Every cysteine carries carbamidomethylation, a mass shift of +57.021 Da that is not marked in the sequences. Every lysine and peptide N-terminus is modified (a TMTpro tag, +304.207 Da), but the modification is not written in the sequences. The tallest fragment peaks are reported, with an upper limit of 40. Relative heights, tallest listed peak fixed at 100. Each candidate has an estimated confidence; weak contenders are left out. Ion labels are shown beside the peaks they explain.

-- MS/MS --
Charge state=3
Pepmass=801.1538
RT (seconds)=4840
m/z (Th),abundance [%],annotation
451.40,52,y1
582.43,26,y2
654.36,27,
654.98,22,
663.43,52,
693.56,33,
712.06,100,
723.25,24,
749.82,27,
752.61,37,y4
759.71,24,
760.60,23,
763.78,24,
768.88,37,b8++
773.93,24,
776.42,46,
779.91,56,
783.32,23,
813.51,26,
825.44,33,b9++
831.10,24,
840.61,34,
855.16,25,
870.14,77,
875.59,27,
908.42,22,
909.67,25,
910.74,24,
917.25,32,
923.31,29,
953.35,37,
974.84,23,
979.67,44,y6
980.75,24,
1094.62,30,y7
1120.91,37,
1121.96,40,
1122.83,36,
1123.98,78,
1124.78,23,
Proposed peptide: KGWLTIN[+0.9840]NIGIMK [strong]
Chemical formula: C92[13C]21H188N20[15N]6O27S
Calculated mass: 2400.4385 Da
Precursor mass error: +0.5 ppm
Protein match: Dynamin-1 (DNM1, Q05193)
Organism: Homo sapiens
Order taken from the database: K1-I6, G10-I11

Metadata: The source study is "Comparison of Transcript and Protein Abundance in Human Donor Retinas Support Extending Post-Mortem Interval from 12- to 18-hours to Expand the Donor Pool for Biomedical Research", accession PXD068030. The sample originates from Homo sapiens. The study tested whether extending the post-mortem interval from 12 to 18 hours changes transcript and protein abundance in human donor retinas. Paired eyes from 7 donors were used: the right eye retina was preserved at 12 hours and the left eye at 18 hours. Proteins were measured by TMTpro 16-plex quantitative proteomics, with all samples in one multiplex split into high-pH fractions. Proteins were subjected to digestion with trypsin. Instrument: Orbitrap Eclipse; fragmentation: CID. Fragment m/z values are accurate only to about 0.5.